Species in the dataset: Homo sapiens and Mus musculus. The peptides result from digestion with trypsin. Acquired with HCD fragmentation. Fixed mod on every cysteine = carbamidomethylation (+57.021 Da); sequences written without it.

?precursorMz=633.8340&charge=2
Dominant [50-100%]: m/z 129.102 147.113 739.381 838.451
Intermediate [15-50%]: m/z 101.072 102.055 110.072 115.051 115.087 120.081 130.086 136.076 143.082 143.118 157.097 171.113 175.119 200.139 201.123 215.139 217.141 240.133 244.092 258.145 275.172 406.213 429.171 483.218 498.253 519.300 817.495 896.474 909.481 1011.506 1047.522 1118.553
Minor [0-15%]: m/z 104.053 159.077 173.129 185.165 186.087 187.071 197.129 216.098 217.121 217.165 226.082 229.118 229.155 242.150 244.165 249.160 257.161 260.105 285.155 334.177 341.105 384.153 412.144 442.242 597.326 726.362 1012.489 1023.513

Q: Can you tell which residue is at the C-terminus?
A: K, lysine.

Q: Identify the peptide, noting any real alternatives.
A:
  GVVDGIEVYSTK | very high

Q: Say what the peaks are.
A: imm. E (102.055); a2 (129.102); y1-NH3 (130.086); imm. Y (136.076); y1 (147.113); b2 (157.097); y4 (498.253); y5 (597.326); y6 (726.362); y8 (896.474); y9 (1011.506)

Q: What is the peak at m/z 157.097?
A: mz=157.097; ion=b2; description=the first 2 residues (GV), charge 1+

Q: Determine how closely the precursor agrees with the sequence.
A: The deviation from the calculated m/z of 633.8324 is +2.5 ppm.

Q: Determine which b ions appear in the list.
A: b2.